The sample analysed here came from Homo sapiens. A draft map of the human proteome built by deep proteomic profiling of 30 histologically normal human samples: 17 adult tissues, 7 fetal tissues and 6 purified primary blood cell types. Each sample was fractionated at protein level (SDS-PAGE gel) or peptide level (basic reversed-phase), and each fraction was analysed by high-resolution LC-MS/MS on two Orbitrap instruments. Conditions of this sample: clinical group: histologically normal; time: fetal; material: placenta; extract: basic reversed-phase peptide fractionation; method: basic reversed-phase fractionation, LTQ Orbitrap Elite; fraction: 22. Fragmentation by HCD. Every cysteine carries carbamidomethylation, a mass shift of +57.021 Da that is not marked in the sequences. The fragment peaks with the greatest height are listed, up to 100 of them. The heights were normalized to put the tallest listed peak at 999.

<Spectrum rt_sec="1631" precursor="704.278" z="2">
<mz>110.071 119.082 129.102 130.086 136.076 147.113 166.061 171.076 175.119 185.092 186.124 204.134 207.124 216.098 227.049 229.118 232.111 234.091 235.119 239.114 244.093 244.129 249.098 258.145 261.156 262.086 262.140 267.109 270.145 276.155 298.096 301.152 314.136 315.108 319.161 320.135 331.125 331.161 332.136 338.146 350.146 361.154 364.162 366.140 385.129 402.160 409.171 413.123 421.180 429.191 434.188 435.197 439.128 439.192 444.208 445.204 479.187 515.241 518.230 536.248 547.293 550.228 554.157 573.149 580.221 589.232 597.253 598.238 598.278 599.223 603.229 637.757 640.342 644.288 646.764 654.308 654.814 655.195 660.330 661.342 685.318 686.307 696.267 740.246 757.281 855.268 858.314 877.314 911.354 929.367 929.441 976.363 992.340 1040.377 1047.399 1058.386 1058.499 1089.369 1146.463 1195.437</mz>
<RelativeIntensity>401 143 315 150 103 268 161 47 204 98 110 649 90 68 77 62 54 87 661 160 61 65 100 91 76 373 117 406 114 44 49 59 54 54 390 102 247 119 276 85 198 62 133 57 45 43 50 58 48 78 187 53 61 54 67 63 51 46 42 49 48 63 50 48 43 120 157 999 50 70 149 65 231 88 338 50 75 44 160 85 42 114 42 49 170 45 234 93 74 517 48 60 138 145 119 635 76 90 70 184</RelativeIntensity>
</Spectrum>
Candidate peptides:
1) DPHEATCYDDGK: very strong, 99%
Order not shown by the fragments: none
Ion assignments:
m/z 110.071: Imm-H
m/z 129.102: y1-H2O
m/z 130.086: y1-NH3
m/z 136.076: Imm-Y
m/z 147.113: y1
m/z 185.092: a2
m/z 186.124: y2-H2O
m/z 204.134: y2
m/z 207.124: int PH-CO
m/z 234.091: int TC-CO
m/z 235.119: int PH
m/z 239.114: int HE-CO
m/z 249.098: int HE-H2O
m/z 262.086: int TC
m/z 267.109: int HE
m/z 301.152: y3-H2O
m/z 319.161: y3
m/z 320.135: int HEA-H2O
m/z 332.136: b3-H2O
m/z 338.146: int HEA
m/z 350.146: b3
m/z 364.162: int PHE
m/z 434.188: y4
m/z 435.197: int PHEA
m/z 439.128: int CYD
m/z 439.192: int HEAT
m/z 479.187: b4
m/z 536.248: int PHEAT
m/z 550.228: b5
m/z 554.157: int CYDD
m/z 580.221: y5-NH3
m/z 589.232: y10-H2O++
m/z 597.253: y5
m/z 598.238: y10++
m/z 637.757: y11-H2O++
m/z 646.764: y11++
m/z 757.281: y6
m/z 911.354: y8-H2O
m/z 929.367: y8